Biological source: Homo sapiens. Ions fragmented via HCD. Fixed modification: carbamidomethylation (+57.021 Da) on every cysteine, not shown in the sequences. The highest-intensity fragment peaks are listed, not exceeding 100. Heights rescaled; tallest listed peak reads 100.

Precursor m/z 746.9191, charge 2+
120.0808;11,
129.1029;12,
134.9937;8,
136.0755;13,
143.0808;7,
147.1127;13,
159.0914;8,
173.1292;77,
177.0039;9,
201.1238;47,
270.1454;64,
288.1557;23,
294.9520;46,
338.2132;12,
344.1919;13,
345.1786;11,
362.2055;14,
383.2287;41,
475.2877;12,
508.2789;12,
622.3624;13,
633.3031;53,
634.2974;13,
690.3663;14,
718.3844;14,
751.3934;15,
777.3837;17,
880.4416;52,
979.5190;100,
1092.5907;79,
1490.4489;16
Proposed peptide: SLSILVEEFLQSK
Reliability: 99%
Mods: none | Elemental formula: C68H113N15O22 | Precursor error: +3.5 ppm | Backbone bonds with an ion: 10 of 12 | Source protein: Rho guanine nucleotide exchange factor 16 (ARHGEF16, Q5VV41) | Position in protein: 302-314
What each peak is: imm. F at 120.08; y1-H2O at 129.10; y1 at 147.11; a2 at 173.13; b2 at 201.12; b3-H2O at 270.15; b3 at 288.16; y3-H2O at 344.19; y3-NH3 at 345.18; y3 at 362.21; b4-H2O at 383.23; y4 at 475.29; y5 at 622.36; y6 at 751.39; y7 at 880.44; y8 at 979.52; y9 at 1092.59